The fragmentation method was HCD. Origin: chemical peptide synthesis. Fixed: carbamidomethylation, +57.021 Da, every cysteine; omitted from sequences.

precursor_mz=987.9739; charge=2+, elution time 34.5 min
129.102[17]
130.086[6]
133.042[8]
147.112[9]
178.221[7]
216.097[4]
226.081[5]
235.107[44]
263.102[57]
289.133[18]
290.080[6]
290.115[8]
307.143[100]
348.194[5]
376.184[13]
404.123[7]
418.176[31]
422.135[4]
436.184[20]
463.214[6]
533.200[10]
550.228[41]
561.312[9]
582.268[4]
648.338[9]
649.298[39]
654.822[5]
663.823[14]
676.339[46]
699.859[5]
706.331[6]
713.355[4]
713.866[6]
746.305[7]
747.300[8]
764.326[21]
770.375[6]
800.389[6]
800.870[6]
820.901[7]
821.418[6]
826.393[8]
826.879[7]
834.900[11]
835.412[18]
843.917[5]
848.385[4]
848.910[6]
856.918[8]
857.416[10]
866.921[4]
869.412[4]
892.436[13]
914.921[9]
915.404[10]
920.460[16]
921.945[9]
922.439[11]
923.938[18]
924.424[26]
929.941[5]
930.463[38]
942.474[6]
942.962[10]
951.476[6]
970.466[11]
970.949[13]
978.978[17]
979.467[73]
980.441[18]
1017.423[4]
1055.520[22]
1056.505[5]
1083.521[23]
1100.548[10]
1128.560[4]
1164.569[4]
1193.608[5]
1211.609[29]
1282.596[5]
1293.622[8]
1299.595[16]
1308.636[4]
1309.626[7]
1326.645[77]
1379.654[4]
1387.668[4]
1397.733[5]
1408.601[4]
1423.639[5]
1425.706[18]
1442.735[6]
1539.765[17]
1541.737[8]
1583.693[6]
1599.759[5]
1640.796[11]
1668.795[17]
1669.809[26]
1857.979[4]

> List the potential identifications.
DFLSGRPFYKDVNECK - 0.99

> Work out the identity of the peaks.
y1-H2O+ at 129.102 | y1-NH3+ at 130.086 | imm. C(cam) at 133.042 | y1+ at 147.112 | a2+ at 235.107 | b2+ at 263.102 | y2-H2O+ at 289.133 | internal EC at 290.080 | y2-NH3+ at 290.115 | y2+ at 307.143 | a3+ at 348.194 | b3+ at 376.184 | internal NEC at 404.123 | y3-H2O+ at 418.176 | y3+ at 436.184 | b4+ at 463.214 | y4-NH3+ at 533.200 | y4+ at 550.228 | y5+ at 649.298 | b11-H2O++ at 654.822 | b11++ at 663.823 | b6+ at 676.339 | b12++ at 713.355 | y6-H2O+ at 746.305 | y6-NH3+ at 747.300 | y6+ at 764.326 | b13++ at 770.375 | y13++ at 800.389 | b14-NH3++ at 826.393 | b14++ at 834.900 | y14++ at 856.918 | y14++ 13C at 857.416 | b15++ at 914.921 | b8+ at 920.460 | y15-NH3++ at 921.945 | y15-NH3++ 13C at 922.439 | y15++ at 930.463 | precursor-H2O++ at 978.978 | precursor-NH3++ at 979.467 | a9+ at 1055.520 | b9+ at 1083.521 | b10-H2O+ at 1193.608 | b10+ at 1211.609 | y10-NH3+ at 1282.596 | y10+ at 1299.595 | b11-H2O+ at 1308.636 | b11-NH3+ at 1309.626 | b11+ at 1326.645 | b12+ at 1425.706 | b13+ at 1539.765 | y13+ at 1599.759 | a14+ at 1640.796 | b14+ at 1668.795 | b14+ 13C at 1669.809

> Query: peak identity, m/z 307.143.
Ion: y2+. m/z: 307.143. Corresponds to the last 2 residues (CK), charge 1+.

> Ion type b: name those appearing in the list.
b2, b3, b4, b6, b8, b9, b10, b11, b12, b13, b14 and b15.

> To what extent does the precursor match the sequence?
By calculation the m/z is 987.9726, which means an error of +1.4 ppm.